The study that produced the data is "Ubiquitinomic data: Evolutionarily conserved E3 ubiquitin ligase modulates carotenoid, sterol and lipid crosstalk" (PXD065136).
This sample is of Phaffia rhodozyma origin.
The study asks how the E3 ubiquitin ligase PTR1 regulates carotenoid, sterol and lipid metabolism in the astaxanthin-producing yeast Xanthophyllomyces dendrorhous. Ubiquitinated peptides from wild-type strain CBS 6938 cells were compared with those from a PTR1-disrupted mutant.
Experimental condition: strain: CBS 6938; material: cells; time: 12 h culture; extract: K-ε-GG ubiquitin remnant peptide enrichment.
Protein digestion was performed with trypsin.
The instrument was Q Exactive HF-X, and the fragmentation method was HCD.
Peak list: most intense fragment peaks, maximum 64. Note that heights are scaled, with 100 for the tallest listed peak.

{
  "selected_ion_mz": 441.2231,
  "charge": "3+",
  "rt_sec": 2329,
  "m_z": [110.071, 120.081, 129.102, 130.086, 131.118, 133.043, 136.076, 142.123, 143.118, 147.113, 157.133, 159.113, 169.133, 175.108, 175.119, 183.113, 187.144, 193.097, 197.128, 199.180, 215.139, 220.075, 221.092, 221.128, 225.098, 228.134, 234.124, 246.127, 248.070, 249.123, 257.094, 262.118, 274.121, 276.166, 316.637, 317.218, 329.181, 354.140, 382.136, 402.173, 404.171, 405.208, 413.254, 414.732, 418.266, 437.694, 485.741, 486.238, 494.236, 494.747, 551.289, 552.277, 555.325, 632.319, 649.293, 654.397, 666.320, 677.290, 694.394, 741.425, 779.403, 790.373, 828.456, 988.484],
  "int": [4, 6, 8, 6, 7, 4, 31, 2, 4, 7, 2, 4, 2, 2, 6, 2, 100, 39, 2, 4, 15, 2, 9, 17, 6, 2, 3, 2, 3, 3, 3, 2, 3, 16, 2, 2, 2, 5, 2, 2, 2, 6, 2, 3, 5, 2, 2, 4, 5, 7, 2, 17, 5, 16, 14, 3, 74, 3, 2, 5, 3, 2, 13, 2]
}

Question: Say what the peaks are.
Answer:
147.11  y1+ +K
317.22  y3+ +GI
159.11  y3++
418.27  y4+ +T
555.33  y5+ +H
654.40  y6+ +V
741.43  y7+ +S
828.46  y8+ +S
414.73  y8++
988.48  y9+ +C(cam)
494.75  y9++
551.29  y10++ +L
221.09  b2+ +GY
129.10  y1-H2O+
130.09  y1-NH3+
485.74  y9-H2O++
486.24  y9-NH3++
193.10  a2+
110.07  imm. H
133.04  imm. C(cam)
136.08  imm. Y

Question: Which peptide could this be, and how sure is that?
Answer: GYLC(cam)SSVHTGIK, 0.99
Likely interfering peptide: TLNFETR, charge 2, m/z 440.73; its peaks: y1+ 175.12, b2+ 215.14, y2+ 276.17, b3+ 329.18, y3+ 405.21, y4+ 552.28, y5+ 666.32, y6+ 779.40